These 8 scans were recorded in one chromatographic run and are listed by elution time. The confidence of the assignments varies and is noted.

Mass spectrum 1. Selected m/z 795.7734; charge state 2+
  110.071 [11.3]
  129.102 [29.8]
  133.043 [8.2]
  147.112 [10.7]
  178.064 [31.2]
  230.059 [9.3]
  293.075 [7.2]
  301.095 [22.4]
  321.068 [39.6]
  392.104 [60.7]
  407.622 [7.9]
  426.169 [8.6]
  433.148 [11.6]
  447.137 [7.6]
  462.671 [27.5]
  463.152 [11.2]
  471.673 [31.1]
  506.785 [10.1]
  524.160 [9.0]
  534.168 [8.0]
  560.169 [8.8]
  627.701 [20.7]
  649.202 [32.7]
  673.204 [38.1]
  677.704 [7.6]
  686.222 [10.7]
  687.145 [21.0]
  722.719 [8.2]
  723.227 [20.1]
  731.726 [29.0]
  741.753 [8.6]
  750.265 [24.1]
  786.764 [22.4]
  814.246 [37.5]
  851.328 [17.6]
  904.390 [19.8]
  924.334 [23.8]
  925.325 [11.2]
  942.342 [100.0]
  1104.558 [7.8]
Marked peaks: y1 +K = 147.112, y7 = 904.390, b2 +C[+57.0215]C[+57.0215] = 321.068, b3 +A = 392.104, b6 +AAD[+37.9469] = 687.145, b12 2+ = 722.719, y1-H2O = 129.102, a1 = 133.043, a2 = 293.075, precursor-H2O 2+ = 786.764, Imm-H = 110.071
Assignment: C[+57.0215]C[+57.0215]AAADPHEC[+57.0215]YAK with a calcium ion in place of two protons (+37.947 Da); the site is not settled (weak)

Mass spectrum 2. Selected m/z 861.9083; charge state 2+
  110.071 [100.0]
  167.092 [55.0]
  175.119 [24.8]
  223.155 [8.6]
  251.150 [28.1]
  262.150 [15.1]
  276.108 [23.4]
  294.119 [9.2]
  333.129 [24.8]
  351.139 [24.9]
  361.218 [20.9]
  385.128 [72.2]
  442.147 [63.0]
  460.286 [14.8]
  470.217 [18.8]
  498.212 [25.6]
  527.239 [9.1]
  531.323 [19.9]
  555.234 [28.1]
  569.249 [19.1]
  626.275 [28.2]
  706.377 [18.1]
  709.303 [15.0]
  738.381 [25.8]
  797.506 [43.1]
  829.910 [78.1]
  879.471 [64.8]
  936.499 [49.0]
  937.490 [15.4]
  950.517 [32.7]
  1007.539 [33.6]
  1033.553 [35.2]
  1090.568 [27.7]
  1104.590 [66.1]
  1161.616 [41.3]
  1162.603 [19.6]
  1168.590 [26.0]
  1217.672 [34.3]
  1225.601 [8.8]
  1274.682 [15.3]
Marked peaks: y1 +R = 175.119, y2 +S = 262.150, y3 +V = 361.218, y4 +V = 460.286, y5 +A = 531.323, y8 +PNH[+57.0215] = 936.499, y9 +A = 1007.539, y11 +AM[+15.9949] = 1225.601, y13 2+ +HL = 738.381, b3 +SC[+57.0215]H = 385.128, b4 +L = 498.212, b5 +A = 569.249, y10-CH4SO = 1090.568, y11-CH4SO = 1161.616, y13-CH4SO 2+ = 706.377, a4 = 470.217, precursor-CH4SO 2+ = 829.910, Imm-H = 110.071
Assignment: SC[+57.0215]HLAM[+15.9949]APNH[+57.0215]AVVSR (weak); alternatively SC[+57.0215]H[+57.0215]LAM[+15.9949]APNHAVVSR (very weak)
The fragments leave the site open.

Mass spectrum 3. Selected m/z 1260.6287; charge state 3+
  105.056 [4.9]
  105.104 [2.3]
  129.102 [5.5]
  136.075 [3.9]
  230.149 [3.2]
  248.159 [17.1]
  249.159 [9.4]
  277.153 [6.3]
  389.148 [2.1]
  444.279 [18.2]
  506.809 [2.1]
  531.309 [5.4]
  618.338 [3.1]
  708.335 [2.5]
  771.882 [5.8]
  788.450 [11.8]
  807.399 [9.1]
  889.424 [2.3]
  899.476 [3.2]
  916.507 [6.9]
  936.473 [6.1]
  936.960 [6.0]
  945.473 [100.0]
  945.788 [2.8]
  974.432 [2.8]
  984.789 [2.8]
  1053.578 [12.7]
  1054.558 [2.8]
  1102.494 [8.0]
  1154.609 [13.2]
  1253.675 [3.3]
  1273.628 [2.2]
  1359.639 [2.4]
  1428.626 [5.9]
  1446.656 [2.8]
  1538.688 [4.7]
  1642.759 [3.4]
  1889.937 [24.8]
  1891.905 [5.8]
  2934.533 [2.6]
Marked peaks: no assignments
Assignment: unknown

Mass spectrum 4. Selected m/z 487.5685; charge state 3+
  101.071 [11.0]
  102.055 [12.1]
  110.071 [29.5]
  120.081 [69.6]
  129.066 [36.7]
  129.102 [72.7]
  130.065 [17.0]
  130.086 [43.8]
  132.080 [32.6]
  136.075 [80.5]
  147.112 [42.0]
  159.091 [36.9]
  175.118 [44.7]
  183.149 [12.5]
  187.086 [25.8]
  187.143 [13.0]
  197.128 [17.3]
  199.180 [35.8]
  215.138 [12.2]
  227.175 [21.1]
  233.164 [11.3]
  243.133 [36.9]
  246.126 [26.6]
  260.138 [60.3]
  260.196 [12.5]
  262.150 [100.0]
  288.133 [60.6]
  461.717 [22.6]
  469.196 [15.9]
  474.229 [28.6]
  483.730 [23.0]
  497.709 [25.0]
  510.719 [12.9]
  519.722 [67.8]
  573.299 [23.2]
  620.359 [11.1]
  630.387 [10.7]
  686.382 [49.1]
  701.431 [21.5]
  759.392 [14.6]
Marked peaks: y1 +K = 147.112, y2 +I = 260.196, y1-H2O = 129.102, y1-NH3 = 130.086, Imm-Q = 101.071, Imm-E = 102.055, Imm-Y = 136.075
Assignment: TGLLVEQSGDYIK, carrying a calcium ion in place of two protons (+37.947 Da) at an undetermined site (weak)

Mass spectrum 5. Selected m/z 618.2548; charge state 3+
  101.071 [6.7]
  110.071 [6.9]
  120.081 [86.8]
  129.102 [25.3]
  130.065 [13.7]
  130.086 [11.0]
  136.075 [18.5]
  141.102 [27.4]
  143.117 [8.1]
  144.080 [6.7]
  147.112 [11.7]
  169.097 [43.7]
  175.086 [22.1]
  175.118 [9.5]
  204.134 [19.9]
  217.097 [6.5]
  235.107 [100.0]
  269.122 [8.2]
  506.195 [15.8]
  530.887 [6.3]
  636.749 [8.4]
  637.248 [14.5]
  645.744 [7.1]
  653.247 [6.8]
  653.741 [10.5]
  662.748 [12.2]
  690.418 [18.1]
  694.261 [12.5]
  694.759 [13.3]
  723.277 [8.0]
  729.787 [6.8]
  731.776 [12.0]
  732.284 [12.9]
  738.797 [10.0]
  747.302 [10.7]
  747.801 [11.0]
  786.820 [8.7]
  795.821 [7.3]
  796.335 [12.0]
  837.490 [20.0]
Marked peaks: y1 +K = 147.112, y2 +G = 204.134, y13 2+ = 747.302, y14 2+ +P = 795.821, y1-H2O = 129.102, y1-NH3 = 130.086, y11-H2O 2+ = 653.247, y11-NH3 2+ = 653.741, y13-NH3 2+ = 738.797, y14-H2O 2+ = 786.820, a2 = 235.107, int(PA-CO) = 141.102, int(PA) = 169.097, Imm-F = 120.081, Imm-Y = 136.075, y13 2+ iso1 = 747.801
Assignment: DFPAVPYSGWDFNDGK with a potassium ion in place of a proton (+37.956 Da); the site is not settled (weak)

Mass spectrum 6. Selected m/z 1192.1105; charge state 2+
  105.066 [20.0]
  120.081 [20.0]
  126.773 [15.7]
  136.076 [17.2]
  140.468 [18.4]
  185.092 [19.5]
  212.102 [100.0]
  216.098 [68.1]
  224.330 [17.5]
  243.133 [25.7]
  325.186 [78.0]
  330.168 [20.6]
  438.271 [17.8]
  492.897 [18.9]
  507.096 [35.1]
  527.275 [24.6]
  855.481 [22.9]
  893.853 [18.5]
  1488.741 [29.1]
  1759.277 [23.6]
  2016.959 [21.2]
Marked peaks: no assignments
Assignment: no confident match

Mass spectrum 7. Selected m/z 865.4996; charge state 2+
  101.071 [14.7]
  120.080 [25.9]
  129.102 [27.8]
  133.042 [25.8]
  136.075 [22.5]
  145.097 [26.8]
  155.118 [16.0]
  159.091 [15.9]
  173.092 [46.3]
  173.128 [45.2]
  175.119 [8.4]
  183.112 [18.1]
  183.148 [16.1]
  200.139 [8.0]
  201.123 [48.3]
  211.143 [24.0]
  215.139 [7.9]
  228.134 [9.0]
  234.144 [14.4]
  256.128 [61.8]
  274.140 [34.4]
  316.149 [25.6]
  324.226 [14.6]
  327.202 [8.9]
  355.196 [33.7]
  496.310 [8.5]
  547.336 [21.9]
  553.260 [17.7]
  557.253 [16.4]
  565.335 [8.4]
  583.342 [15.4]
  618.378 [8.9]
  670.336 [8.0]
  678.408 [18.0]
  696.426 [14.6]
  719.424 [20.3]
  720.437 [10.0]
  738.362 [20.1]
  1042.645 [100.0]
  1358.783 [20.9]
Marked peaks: y2 +SK = 234.144, y5 +SIL = 547.336, y6 +A = 618.378, y7 +T = 719.424, y10 +PLI = 1042.645, b2 +TA = 173.092, b3 +T = 274.140, y1-H2O = 129.102, b3-H2O = 256.128, b4-H2O = 355.196, b6-H2O = 557.253, b7-H2O = 670.336, a2 = 145.097, int(TV-CO) = 173.128, int(TV-H2O) = 183.112, int(LP-CO) = 183.148, int(TV) = 201.123, int(LP) = 211.143, int(IT) = 215.139, int(TVD) = 316.149, int(LPL) = 324.226, int(PLITA) = 496.310, int(PLITAS) = 583.342
Assignment: TATVDSLPLITASILSK (strong)
Mods: none | Monoisotopic mass: 1728.9873 Da | Intensity explained: 71% | Backbone bonds with an ion: 7 of 16 | Protein match: Thymidine phosphorylase (TYMP, P19971) | Protein's organism: Homo sapiens

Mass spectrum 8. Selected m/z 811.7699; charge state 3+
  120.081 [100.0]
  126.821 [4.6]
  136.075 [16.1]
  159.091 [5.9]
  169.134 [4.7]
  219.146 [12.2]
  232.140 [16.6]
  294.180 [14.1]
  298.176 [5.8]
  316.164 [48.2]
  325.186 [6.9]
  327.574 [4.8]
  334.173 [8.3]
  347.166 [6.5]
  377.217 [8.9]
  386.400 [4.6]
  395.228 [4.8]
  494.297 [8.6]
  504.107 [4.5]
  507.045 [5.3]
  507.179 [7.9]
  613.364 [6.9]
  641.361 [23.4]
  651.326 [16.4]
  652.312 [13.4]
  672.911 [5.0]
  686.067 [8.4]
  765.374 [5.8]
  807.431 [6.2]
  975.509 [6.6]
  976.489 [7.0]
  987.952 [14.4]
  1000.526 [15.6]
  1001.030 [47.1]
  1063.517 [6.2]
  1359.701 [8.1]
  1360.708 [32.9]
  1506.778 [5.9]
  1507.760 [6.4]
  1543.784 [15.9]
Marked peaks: y2 +GR = 232.140, y3 +N[+0.9840] = 347.166, y6 +PAH = 652.312, y9 +PLN = 976.489, y10 +S = 1063.517, y13 +PSL = 1360.708, y14 +F = 1507.760, y19 2+ = 1001.030, b3 +VSF = 334.173, b3-H2O = 316.164, int(VPP) = 294.180, int(PVT) = 298.176, int(PLN) = 325.186, int(PPVT) = 395.228, int(PPVTV) = 494.297, int(PPVTVF) = 641.361, Imm-F = 120.081
Assignment: VSFVPPVTVFPSLSPLNPAHN[+0.9840]GR (strong)
Mods: deamidation on N21 | Monoisotopic mass: 2432.2852 Da | Intensity explained: 65% | Backbone bonds with an ion: 9 of 22 | Protein match: Mucin-5B (MUC5B, Q9HC84) | Protein's organism: Homo sapiens

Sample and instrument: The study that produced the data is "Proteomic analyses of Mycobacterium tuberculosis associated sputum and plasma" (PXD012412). Species in the dataset: Mycobacterium tuberculosis and Homo sapiens. Proteins were cut into peptides with trypsin. MS2 spectra: HCD, acquired on Q Exactive.